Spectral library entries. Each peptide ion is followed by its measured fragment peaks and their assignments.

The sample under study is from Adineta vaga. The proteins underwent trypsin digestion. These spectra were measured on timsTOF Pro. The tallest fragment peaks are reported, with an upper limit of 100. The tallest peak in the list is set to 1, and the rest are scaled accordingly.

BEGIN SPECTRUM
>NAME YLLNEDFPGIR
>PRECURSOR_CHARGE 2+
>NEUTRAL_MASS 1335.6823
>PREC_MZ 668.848
peak_mz   Height    annotation
217.13    0.05
227.18    0.03      internal LL
228.14    0.04      internal LN
249.16    0.28      a2
277.14    0.03
277.15    0.31      b2
277.17    0.03
317.22    0.03
345.23    0.07      y3
346.17    0.04
359.12    0.05      internal NED
361.18    0.03
380.20    0.03
407.16    0.03
424.69    0.03
425.25    0.14      y4-NH3
441.24    0.03
442.28    0.39      y4
443.26    0.03
447.23    0.03
453.23    0.04
456.23    0.03
456.72    0.03
459.26    0.03
460.26    0.03
462.26    0.03
467.27    0.03
469.25    0.03
472.21    0.04
487.26    0.07      b4-NH3
503.22    0.03
522.26    0.04      y9-NH3++
525.24    0.04
530.77    0.04
531.28    0.04
545.32    0.03
548.81    0.03
555.23    0.03
564.29    0.03
572.31    0.04
579.31    0.03
589.35    0.62      y5
590.28    0.06
599.33    0.03
602.24    0.03
603.80    0.04
605.35    0.03
606.33    0.04
608.32    0.03
616.30    0.03      b5-NH3
617.31    0.03
634.33    0.10
635.36    0.04
646.33    0.04
650.29    0.03
659.30    0.03
660.34    0.03      p-NH3++
660.84    0.03      p-NH3++ 13C
662.36    0.03
670.85    0.15
681.32    0.03
687.35    0.03      y6-NH3
689.35    0.07
704.38    0.54      y6
706.06    0.03
714.36    0.05
714.42    0.04
730.32    0.03
737.43    0.03
748.35    0.04      b6
748.41    0.04
765.30    0.03
779.36    0.05
799.37    0.03
815.41    0.06      y7-H2O
827.43    0.03
833.41    0.49      y7
834.44    0.05
839.48    0.10
896.45    0.03
913.41    0.03
927.49    0.03
930.44    0.11      y8-NH3
947.41    0.05
947.46    1.00      y8
949.44    0.03
958.43    0.10
958.47    0.03
959.44    0.03
960.43    0.03
966.47    0.08
1043.52   0.20      y9-NH3
1044.50   0.03
1060.51   0.05
1060.55   0.64      y9
1071.50   0.09
1073.53   0.06
1092.59   0.03
1173.63   0.06      y10
1174.63   0.07      y10 13C
END SPECTRUM
Assignment confidence: firm, 99%